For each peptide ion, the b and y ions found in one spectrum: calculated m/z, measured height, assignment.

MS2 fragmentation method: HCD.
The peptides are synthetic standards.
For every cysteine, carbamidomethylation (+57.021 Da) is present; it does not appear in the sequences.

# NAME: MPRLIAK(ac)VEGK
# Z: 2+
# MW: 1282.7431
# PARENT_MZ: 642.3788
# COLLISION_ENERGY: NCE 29
{147.113, 37} y1; {204.134, 98} y2; {333.177, 47} y3; {385.202, 3} b3; {426.760, 27} b7(2+);
{432.245, 23} y4; {476.294, 3} b8(2+); {498.286, 3} b4; {540.815, 4} b9(2+); {576.859, 8} y10(2+);
{602.351, 12} y5; {611.370, 15} b5; {673.388, 17} y6; {682.407, 20} b6; {852.512, 57} b7;
{899.556, 3} y8; {951.581, 63} b8; {1080.623, 100} b9; {1137.645, 35} b10
END

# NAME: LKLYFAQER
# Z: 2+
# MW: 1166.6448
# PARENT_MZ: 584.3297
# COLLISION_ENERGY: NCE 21
{175.119, 7} y1; {242.186, 50} b2; {304.162, 1} y2; {355.270, 15} b3; {432.220, 4} y3;
{463.740, 1} y7(2+); {503.257, 14} y4; {518.334, 9} b4; {527.788, 17} y8(2+); {650.326, 25} y5;
{665.402, 5} b5; {736.439, 4} b6; {813.389, 44} y6; {864.498, 1} b7; {926.473, 100} y7;
{993.540, 5} b8
END

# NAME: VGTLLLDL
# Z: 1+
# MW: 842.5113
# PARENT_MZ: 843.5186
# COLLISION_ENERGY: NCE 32
{247.129, 28} y2; {258.145, 85} b3; {360.213, 14} y3; {371.229, 100} b4; {473.297, 8} y4;
{484.313, 86} b5; {597.397, 17} b6; {712.424, 21} b7
END

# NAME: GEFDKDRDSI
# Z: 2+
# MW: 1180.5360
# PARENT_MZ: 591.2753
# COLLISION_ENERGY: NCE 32
{132.102, 5} y1; {187.071, 46} b2; {219.134, 7} y2; {334.140, 7} b3; {367.196, 15} y6(2+);
{424.709, 22} y7(2+); {449.167, 5} b4; {482.212, 26} b8(2+); {490.262, 21} y4; {498.243, 100} y8(2+);
{525.728, 16} b9(2+); {562.765, 14} y9(2+); {605.289, 47} y5; {692.289, 5} b6; {733.384, 62} y6;
{848.411, 81} y7; {963.417, 5} b8; {995.479, 56} y8; {1050.449, 2} b9
END

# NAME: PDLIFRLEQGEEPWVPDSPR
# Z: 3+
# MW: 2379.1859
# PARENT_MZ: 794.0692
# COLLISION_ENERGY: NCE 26
{213.087, 14} b2; {272.172, 2} y2; {286.145, 12} y5(2+); {326.171, 16} b3; {359.204, 14} y3;
{439.255, 5} b4; {474.231, 3} y4; {477.246, 45} y8(2+); {492.779, 2} b8(2+); {556.809, 6} b9(2+);
{571.283, 100} y5; {585.319, 3} b10(2+); {586.324, 1} b5; {649.841, 17} b11(2+); {670.352, 22} y6;
{714.362, 31} b12(2+); {742.425, 3} b6; {762.888, 17} b13(2+); {855.509, 3} b7; {855.928, 10} b14(2+);
{856.431, 21} y7; {897.942, 4} y15(2+); {905.462, 8} b15(2+); {953.484, 57} y8; {971.476, 16} y16(2+);
{984.551, 9} b8; {1028.018, 9} y17(2+); {1082.526, 5} y9; {1084.560, 11} y18(2+); {1112.610, 7} b9;
{1142.074, 7} y19(2+); {1169.631, 3} b10; {1268.591, 4} y11; {1298.674, 11} b11; {1427.717, 38} b12
END

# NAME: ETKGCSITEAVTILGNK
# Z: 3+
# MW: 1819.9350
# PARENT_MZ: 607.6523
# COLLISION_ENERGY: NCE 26
{147.113, 11} y1; {231.098, 18} b2; {261.156, 11} y2; {318.177, 32} y3; {323.200, 3} y6(2+);
{332.142, 2} b6(2+); {359.193, 2} b3; {372.734, 5} y7(2+); {388.684, 2} b7(2+); {416.214, 3} b4;
{431.261, 38} y4; {439.208, 10} b8(2+); {472.774, 2} y9(2+); {503.729, 20} b9(2+); {523.298, 7} y10(2+);
{539.248, 22} b10(2+); {544.345, 32} y5; {576.245, 3} b5; {588.782, 7} b11(2+); {639.306, 8} b12(2+);
{645.393, 100} y6; {663.277, 15} b6; {695.848, 1} b13(2+); {744.461, 59} y7; {752.390, 12} b14(2+);
{776.361, 20} b7; {795.930, 2} y15(2+); {815.499, 53} y8; {846.453, 12} y16(2+); {877.408, 6} b8;
{944.541, 28} y9; {1006.451, 7} b9; {1045.589, 33} y10; {1077.488, 16} b10; {1176.557, 2} b11
END

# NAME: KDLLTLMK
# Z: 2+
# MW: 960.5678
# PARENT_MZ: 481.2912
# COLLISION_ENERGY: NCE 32
{147.113, 64} y1; {244.129, 16} b2; {278.153, 45} y2; {357.213, 12} b3; {391.237, 20} y3;
{470.297, 7} b4; {492.285, 33} y4; {605.369, 24} y5; {684.429, 22} b6; {718.453, 41} y6;
{815.470, 14} b7; {833.480, 100} y7
END

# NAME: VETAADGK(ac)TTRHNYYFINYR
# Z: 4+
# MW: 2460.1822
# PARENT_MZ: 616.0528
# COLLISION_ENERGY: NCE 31
{175.119, 7} y1; {229.118, 97} b2; {330.166, 6} b3; {452.225, 24} y3; {565.309, 32} y4;
{625.648, 19} y14(3+); {645.307, 8} y9(2+); {663.990, 19} y15(3+); {687.669, 58} y16(3+); {711.348, 28} y17(3+);
{712.378, 85} y5; {723.357, 8} y10(2+); {745.031, 62} y18(3+); {773.881, 22} y11(2+); {788.045, 7} y19(3+);
{824.405, 61} y12(2+); {875.441, 61} y6; {909.458, 19} y13(2+); {937.968, 88} y14(2+); {995.482, 75} y15(2+);
{1031.000, 100} y16(2+); {1038.504, 25} y7; {1066.519, 34} y17(2+); {1152.547, 20} y8; {1289.606, 6} y9
END

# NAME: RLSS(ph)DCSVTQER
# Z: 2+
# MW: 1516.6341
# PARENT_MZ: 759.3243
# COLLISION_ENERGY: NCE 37
{175.119, 100} y1; {270.192, 22} b2; {304.162, 26} y2; {357.224, 12} b3; {533.268, 16} y4;
{632.336, 12} y5; {879.399, 100} y7; {994.426, 25} y8
END

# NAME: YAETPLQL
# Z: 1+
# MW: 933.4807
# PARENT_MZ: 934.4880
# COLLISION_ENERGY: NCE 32
{235.108, 30} b2; {260.160, 61} y2; {364.150, 23} b3; {373.245, 13} y3; {465.198, 23} b4;
{470.297, 100} y4; {562.251, 13} b5; {571.345, 17} y5; {675.335, 7} b6; {803.393, 5} b7
END

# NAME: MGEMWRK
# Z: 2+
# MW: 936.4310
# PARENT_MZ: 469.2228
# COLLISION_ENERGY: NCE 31
{147.113, 12} y1; {189.069, 22} b2; {303.214, 5} y2; {310.671, 6} y4(2+); {318.112, 17} b3;
{375.192, 5} y5(2+); {403.703, 34} y6(2+); {449.152, 1} b4; {489.293, 22} y3; {620.334, 36} y4;
{749.376, 23} y5; {791.333, 3} b6; {806.398, 100} y6
END

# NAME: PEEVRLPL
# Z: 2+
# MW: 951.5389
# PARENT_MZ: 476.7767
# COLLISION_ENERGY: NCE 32
{132.102, 2} y1; {227.103, 21} b2; {229.155, 21} y2; {306.161, 7} b5(2+); {342.239, 2} y3;
{356.145, 7} b3; {362.703, 6} b6(2+); {411.229, 3} b7(2+); {455.214, 1} b4; {498.340, 7} y4;
{597.408, 28} y5; {611.315, 9} b5; {724.399, 10} b6; {726.451, 77} y6; {855.493, 100} y7
END

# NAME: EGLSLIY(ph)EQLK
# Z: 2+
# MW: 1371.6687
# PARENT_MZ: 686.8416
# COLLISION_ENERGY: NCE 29
{147.113, 6} y1; {187.071, 21} b2; {260.197, 4} y2; {300.155, 12} b3; {387.187, 7} b4;
{388.255, 3} y3; {437.210, 6} y6(2+); {493.752, 12} y7(2+); {500.271, 6} b5; {517.298, 9} y4;
{537.268, 2} y8(2+); {593.810, 2} y9(2+); {760.328, 74} y5; {856.385, 2} b7; {873.412, 100} y6;
{986.496, 41} y7; {1073.528, 61} y8; {1186.612, 2} y9
END

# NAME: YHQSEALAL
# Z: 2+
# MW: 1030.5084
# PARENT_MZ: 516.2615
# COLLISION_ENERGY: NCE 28
{132.102, 55} y1; {203.139, 67} y2; {301.130, 8} b2; {316.223, 3} y3; {323.135, 1} b5(2+);
{358.654, 8} b6(2+); {415.196, 10} b7(2+); {429.188, 10} b3; {450.714, 4} b8(2+); {516.220, 2} b4;
{516.303, 10} y5; {645.263, 12} b5; {716.300, 95} b6; {829.384, 100} b7; {900.421, 49} b8
END